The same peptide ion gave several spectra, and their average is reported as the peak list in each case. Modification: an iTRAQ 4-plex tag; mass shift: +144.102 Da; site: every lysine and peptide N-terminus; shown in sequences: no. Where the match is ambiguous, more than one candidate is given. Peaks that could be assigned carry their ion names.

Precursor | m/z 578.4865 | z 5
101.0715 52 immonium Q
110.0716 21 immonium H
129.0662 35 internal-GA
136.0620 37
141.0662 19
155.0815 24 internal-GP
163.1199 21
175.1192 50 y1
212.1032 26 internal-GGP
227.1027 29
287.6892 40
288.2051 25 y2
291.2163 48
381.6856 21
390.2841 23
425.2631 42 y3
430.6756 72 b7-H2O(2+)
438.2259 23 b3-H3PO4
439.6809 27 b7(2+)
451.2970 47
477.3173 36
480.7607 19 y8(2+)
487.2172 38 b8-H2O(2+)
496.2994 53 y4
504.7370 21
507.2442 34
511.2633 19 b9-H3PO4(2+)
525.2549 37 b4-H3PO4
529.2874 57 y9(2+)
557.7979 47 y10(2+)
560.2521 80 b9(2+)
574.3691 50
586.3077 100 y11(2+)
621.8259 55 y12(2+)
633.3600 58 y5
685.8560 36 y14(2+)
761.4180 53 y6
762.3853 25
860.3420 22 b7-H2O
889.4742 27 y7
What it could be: {"SHS[Phospho]SPASLQLGTGAGAAGGPAQQHAHLR": 0.35, "SHSS[Phospho]PASLQLGTGAGAAGGPAQQHAHLR": 0.35, "S[Phospho]HSSPASLQLGTGAGAAGGPAQQHAHLR": 0.30}
These differ only in where the modification sits.
Source protein: WW domain-containing transcription regulator protein 1 (Wwtr1, Q9EPK5) | Location: 87-114

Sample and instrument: Biological source: Mus musculus. Acquired with HCD fragmentation.